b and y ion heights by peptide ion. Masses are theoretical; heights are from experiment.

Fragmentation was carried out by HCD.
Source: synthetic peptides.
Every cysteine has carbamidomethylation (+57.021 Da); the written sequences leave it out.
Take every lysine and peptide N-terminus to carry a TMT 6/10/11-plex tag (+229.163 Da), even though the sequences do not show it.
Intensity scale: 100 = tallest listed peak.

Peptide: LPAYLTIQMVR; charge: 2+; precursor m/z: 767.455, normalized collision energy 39
175.119 29 y1
274.187 2 y2
343.254 80 b1
405.228 3 y3
440.307 3 b2
511.344 8 b3
533.286 5 y4
646.370 5 y5
674.407 11 b4
747.418 9 y6
787.492 9 b5
860.502 9 y7
888.539 11 b6
1001.623 4 b7
1023.566 9 y8
1094.603 7 y9
1129.682 4 b8
1191.655 100 y10
1260.722 1 b9

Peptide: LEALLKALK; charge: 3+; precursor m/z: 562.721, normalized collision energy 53
343.254 48 b1
376.276 64 y1
459.331 3 y4(2+)
472.297 100 b2
489.360 21 y2
515.873 2 y5(2+)
543.334 85 b3
560.397 29 y3
563.884 7 b6(2+)
599.402 2 b7(2+)
607.934 2 y7(2+)
656.418 49 b4
769.502 17 b5
917.655 2 y4
1030.739 2 y5

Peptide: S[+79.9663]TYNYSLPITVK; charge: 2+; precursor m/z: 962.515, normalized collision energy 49
376.276 100 y1
397.169 17 b1
475.344 35 y2
576.392 36 y3
689.476 7 y4
775.323 4 b4
786.529 19 y5

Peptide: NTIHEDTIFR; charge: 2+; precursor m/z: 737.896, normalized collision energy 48
175.119 68 y1
322.187 18 y2
344.213 65 b1
412.727 11 b5(2+)
435.271 7 y3
445.261 100 b2
470.240 28 b6(2+)
536.319 51 y4
558.345 79 b3
651.346 10 y5
695.404 11 b4
780.389 5 y6
824.446 3 b5
917.448 4 y7
939.473 5 b6